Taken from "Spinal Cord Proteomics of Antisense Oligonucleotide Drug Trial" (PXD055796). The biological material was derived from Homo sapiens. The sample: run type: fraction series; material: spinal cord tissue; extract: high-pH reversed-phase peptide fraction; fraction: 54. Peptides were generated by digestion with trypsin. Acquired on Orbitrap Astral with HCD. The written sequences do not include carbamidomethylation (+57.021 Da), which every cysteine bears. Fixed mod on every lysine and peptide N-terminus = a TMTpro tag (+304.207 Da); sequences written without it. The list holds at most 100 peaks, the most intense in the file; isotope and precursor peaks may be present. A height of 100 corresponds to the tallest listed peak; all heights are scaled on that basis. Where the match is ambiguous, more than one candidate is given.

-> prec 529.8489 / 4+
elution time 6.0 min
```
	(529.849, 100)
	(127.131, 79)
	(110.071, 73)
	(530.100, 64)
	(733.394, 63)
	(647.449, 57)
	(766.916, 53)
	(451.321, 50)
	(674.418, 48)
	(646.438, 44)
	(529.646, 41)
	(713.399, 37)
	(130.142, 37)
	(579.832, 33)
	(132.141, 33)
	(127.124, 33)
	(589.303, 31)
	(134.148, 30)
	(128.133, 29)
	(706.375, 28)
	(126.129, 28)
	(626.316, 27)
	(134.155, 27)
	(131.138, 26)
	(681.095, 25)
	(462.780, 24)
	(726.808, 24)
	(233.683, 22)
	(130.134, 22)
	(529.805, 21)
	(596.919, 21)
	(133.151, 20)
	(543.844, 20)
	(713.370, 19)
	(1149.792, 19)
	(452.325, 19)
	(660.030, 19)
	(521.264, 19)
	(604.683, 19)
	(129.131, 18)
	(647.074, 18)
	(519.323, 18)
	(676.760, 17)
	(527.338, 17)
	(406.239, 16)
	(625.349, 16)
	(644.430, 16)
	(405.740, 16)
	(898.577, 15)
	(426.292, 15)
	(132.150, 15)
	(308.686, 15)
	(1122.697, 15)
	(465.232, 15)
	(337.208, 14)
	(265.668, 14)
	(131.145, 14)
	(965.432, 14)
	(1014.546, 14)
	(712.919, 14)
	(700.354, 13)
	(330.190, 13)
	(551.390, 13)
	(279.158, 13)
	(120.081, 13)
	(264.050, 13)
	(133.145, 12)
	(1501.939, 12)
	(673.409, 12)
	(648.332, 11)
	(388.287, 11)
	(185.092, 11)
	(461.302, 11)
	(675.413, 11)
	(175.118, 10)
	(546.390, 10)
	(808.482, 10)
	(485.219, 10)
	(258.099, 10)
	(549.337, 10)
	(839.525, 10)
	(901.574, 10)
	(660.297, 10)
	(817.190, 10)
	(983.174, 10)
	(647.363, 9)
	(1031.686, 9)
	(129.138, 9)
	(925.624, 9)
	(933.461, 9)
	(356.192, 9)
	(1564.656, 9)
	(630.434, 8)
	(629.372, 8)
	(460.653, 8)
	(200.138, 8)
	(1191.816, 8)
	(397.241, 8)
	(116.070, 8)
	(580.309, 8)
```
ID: QLQHLLKPVK
Assignment confidence: 98%
Elemental formula: C80[13C]21H173N19[15N]6O22 | Monoisotopic mass: 2115.3714 Da | Precursor mass error: -2.3 ppm | Bonds covered: 6 of 9 | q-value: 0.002
Annotated peaks:
mz,ion
110.071,imm(H)
126.129,reporter ion
127.124,reporter ion
127.131,reporter ion
128.133,reporter ion
129.131,reporter ion
129.138,reporter ion
130.134,reporter ion
130.142,reporter ion
131.138,reporter ion
131.145,reporter ion
132.141,reporter ion
132.150,reporter ion
133.145,reporter ion
133.151,reporter ion
134.148,reporter ion
134.155,reporter ion
397.241,b4-H2O 2+
406.239,b4 2+
451.321,y1
452.325,y1 iso1
462.780,b5 2+
519.323,b6 2+
529.849,p 4+
530.100,p 4+ iso1
596.919,y5 2+
647.449,y3
674.418,b3